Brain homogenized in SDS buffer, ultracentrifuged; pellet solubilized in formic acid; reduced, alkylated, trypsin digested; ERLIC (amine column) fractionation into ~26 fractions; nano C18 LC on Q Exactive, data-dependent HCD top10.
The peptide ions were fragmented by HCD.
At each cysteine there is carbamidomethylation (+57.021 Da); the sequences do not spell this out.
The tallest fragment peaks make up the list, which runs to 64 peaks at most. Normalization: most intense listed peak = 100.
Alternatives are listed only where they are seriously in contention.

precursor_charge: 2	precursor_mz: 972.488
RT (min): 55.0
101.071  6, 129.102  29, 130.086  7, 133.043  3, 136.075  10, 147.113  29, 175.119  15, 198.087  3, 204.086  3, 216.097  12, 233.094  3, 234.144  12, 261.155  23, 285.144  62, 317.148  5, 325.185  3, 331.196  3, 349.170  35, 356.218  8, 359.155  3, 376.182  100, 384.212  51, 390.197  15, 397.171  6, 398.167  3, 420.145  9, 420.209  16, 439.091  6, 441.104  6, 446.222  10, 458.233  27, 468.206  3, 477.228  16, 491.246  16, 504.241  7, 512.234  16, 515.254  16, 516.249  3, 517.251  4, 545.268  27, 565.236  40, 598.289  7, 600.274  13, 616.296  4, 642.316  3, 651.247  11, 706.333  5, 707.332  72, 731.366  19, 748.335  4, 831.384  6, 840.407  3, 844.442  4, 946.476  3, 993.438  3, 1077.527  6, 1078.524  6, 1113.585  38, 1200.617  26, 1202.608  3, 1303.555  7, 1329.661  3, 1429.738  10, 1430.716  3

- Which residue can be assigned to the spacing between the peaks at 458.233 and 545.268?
  Between the peaks lies a gap of 87.035, matching serine (S), for which the residue mass is 87.032.

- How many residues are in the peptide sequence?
  Peptide length = 18 residues.

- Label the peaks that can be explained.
  y1+ +R 175.119
y4+ +PGE 458.233
y5+ +S 545.268
y7+ +SV 731.366
y8+ +L 844.442
y11+ +PAT 1113.585
y12+ +S 1200.617
y14+ +TQ 1429.738
b2+ +[Acetyl]-EI 285.144
b3+ +V 384.212
b4+ +M 515.254
b5+ +T 616.296
b7+ +QS 831.384
b5-H2O+ 598.289
a3+ 356.218
immonium Q 101.071

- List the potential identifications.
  {"[Acetyl]-EIVMTQSPATLSVSPGER": "confident"}

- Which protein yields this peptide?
  Immunoglobulin kappa variable 3D-15 (IGKV3D-15, A0A087WSY6), residues 21 to 38; number of other genes with the same peptide: 1.

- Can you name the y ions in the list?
  y1, y4, y5, y7, y8, y11, y12 and y14.

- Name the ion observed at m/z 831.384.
  Assignment for m/z 831.384: b7+, i.e. the first 7 residues (EIVMTQS), charge 1+.